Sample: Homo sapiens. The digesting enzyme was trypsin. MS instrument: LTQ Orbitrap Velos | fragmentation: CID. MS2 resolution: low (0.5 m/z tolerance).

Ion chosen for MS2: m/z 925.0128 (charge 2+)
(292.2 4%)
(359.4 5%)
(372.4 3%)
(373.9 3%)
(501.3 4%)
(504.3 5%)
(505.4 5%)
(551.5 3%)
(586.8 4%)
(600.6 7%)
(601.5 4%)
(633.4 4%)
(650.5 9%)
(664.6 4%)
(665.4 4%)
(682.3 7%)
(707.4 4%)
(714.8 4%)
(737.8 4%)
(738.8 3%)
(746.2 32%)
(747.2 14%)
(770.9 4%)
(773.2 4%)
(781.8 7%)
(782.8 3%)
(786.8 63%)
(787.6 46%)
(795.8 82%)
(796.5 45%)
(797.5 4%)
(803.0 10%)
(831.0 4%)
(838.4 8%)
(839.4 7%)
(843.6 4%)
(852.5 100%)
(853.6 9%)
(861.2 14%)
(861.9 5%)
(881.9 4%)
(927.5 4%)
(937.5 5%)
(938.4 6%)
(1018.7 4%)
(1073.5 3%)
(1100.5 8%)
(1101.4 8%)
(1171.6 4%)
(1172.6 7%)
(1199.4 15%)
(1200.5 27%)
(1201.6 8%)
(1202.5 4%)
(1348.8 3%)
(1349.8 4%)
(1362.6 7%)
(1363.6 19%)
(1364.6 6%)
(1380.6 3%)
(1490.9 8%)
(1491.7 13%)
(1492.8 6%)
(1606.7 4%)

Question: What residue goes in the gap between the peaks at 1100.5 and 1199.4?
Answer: The separation is 98.9, consistent with valine (V) at residue mass 99.1.

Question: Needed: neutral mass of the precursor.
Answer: 1848.011 Da, where the mass equals 2 times (m/z − 1.00728).

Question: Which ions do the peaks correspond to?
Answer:
795.8	b13^2+
746.2	b12^2+
1199.4	b10
650.5	y5
1100.5	b9
1490.9	b12
838.4	b7
1362.6	b11
359.4	y3
937.5	b8
633.4	y5-NH3
1171.6	a10
501.3	b4
372.4	b3
1348.8	y11

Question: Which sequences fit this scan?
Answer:
* SRKESYSVYVYKVLK (0.99)

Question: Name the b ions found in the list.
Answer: b3, b4, b7, b8, b9, b10, b11, b12 and b13.

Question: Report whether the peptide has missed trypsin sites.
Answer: 3, located after R2, K3 and K12.

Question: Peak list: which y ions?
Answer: y3, y5 and y11.

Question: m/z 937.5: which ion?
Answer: The peak at m/z 937.5 belongs to b8, i.e. the first 8 residues (SRKESYSV), charge 1+.